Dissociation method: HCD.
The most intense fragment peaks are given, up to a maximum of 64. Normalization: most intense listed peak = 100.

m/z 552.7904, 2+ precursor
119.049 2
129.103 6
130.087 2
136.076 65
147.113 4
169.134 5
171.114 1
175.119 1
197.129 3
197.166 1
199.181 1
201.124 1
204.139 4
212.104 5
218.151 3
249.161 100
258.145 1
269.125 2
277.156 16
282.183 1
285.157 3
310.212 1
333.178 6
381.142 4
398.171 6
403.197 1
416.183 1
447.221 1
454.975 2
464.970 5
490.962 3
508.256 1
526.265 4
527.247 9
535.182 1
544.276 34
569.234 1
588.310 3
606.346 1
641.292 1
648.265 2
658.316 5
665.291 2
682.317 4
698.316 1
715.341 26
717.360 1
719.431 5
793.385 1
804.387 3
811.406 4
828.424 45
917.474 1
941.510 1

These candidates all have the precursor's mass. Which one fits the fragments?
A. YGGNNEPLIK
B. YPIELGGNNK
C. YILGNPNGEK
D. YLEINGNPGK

C fits best.

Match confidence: confident
Ion assignments:
y1-H2O 129.103
y1-NH3 130.087
immonium Y 136.076
y1 147.113
LG internal 171.114
NP internal 212.104
a2 249.161
y2-H2O 258.145
GNP internal 269.125
b2 277.156
LGN internal 285.157
y3 333.178
PNGE internal 398.171
y4 447.221
y5-H2O 526.265
y5-NH3 527.247
y5 544.276
y6-NH3 641.292
y6 658.316
y7-NH3 698.316
y7 715.341
b8-H2O 811.406
y8 828.424
y9 941.510